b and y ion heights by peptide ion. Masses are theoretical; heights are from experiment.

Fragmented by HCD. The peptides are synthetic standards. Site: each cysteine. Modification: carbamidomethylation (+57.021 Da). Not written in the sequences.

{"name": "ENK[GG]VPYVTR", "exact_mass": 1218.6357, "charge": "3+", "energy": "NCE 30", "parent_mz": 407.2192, "data": [[175.1190, 10, "y1"], [243.6190, 1, "b3^2+"], [244.0928, 2, "b2"], [276.1666, 11, "y2"], [318.1792, 25, "y5^2+"], [375.2350, 33, "y3"], [486.2307, 14, "b3"], [523.2693, 1, "b8^2+"], [538.2984, 39, "y4"], [585.2991, 2, "b4"], [635.3511, 100, "y5"], [734.4196, 1, "y6"]]}

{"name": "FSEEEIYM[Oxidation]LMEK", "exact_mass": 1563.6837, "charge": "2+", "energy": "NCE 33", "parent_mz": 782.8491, "data": [[147.1128, 32, "y1"], [235.1077, 59, "b2"], [276.1554, 34, "y2"], [364.1503, 20, "b3"], [407.1959, 53, "y3"], [415.6930, 1, "y6^2+"], [472.2350, 2, "y7^2+"], [493.1929, 17, "b4"], [520.2800, 50, "y4"], [601.2776, 1, "y9^2+"], [622.2355, 13, "b5"], [667.3154, 46, "y5"], [735.3196, 5, "b6"], [830.3787, 100, "y6"], [898.3829, 4, "b7"], [943.4628, 43, "y7"], [1072.5054, 37, "y8"], [1201.5480, 26, "y9"], [1330.5906, 14, "y10"], [1417.6226, 11, "y11"]]}

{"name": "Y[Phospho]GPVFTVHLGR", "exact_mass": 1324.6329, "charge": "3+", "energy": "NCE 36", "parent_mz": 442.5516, "data": [[175.1190, 21, "y1"], [232.1404, 31, "y2"], [241.6453, 48, "y4^2+"], [291.1795, 19, "y5^2+"], [341.7034, 32, "y6^2+"], [345.2245, 60, "y3"], [415.2376, 47, "y7^2+"], [464.7718, 10, "y8^2+"], [482.2834, 100, "y4"], [581.3518, 66, "y5"], [682.3995, 98, "y6"], [829.4679, 88, "y7"], [928.5363, 26, "y8"]]}

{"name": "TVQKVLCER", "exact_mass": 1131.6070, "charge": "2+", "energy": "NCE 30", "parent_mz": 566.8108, "data": [[175.1190, 18, "y1"], [201.1234, 39, "b2"], [304.1616, 6, "y2"], [329.1819, 19, "b3"], [402.7234, 9, "y6^2+"], [457.2769, 5, "b4"], [464.1922, 26, "y3"], [466.7527, 38, "y7^2+"], [516.2869, 15, "y8^2+"], [556.3453, 18, "b5"], [577.2762, 77, "y4"], [669.4294, 2, "b6"], [676.3447, 100, "y5"], [804.4396, 92, "y6"], [932.4982, 92, "y7"]]}

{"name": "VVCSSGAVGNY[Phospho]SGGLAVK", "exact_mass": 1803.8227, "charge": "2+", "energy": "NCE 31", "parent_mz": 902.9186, "data": [[147.1128, 7, "y1"], [199.1441, 11, "b2"], [246.1812, 7, "y2"], [317.2183, 9, "y3"], [359.1747, 16, "b3"], [487.3239, 5, "y5"], [544.3453, 6, "y6"], [572.7736, 2, "y11^2+"], [631.3774, 9, "y7"], [661.2974, 13, "b7"], [760.3658, 5, "b8"], [803.8502, 2, "y16^2+"], [874.4070, 9, "y8"], [988.4500, 10, "y9"], [1045.4714, 100, "y10"], [1144.5398, 38, "y11"], [1215.5769, 14, "y12"], [1272.5984, 25, "y13"], [1359.6304, 17, "y14"], [1446.6625, 13, "y15"], [1606.6931, 2, "y16"]]}

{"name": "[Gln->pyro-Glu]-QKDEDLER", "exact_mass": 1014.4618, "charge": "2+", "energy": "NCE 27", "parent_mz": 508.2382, "data": [[175.1190, 45, "y1"], [240.1343, 100, "b2"], [304.1616, 42, "y2"], [355.1612, 42, "b3"], [388.6747, 1, "y6^2+"], [417.2456, 56, "y3"], [452.7222, 6, "y7^2+"], [484.2038, 18, "b4"], [532.2725, 40, "y4"], [599.2308, 14, "b5"], [661.3151, 17, "y5"], [712.3148, 3, "b6"], [776.3421, 47, "y6"], [841.3574, 3, "b7"]]}